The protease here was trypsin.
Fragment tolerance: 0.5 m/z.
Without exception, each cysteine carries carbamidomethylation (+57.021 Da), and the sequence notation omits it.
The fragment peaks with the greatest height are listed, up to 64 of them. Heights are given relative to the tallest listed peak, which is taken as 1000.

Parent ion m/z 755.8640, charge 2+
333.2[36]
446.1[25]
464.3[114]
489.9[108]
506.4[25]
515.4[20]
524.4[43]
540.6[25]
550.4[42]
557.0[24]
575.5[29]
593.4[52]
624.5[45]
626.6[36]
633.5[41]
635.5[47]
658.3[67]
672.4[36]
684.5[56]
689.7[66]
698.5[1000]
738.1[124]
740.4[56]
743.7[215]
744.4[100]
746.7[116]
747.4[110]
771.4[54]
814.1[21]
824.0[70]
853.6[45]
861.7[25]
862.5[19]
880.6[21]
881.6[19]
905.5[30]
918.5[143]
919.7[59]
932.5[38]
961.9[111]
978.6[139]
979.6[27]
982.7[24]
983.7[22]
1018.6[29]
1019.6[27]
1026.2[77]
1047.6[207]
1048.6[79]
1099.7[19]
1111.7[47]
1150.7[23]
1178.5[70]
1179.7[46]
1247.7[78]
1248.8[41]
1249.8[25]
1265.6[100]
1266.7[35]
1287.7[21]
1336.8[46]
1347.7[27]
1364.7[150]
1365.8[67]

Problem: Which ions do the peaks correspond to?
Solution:
m/z 333.2: y3 +SVK
m/z 464.3: y4 +M
m/z 593.4: y5 +E
m/z 740.4: y6 +F
m/z 853.6: y7 +L
m/z 982.7: y8 +E
m/z 1111.7: y9 +E
m/z 698.5: y12++ +AGR
m/z 658.3: b6
m/z 771.4: b7 +L
m/z 918.5: b8 +F
m/z 1047.6: b9 +E
m/z 1178.5: b10 +M
m/z 1265.6: b11 +S
m/z 1364.7: b12 +V
m/z 1247.7: b11-H2O
m/z 1347.7: b12-NH3
m/z 746.7: precursor-H2O++
m/z 919.7: b8 M+1
m/z 1048.6: b9 M+1
m/z 1179.7: b10 M+1
m/z 1248.8: b11-H2O M+1
m/z 1266.7: b11 M+1
m/z 1365.8: b12 M+1

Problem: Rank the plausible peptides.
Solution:
  DAGREELFEMSVK (0.99)

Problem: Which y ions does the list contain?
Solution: y3, y4, y5, y6, y7, y8, y9 and y12.

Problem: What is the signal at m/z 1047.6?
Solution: What appears at m/z 1047.6 is b9, namely the first 9 residues (DAGREELFE), charge 1+.

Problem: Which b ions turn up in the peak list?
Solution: b6, b7, b8, b9, b10, b11 and b12.

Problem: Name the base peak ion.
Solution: The m/z 698.5 peak is y12++, meaning the last 12 residues (AGREELFEMSVK), charge 2+.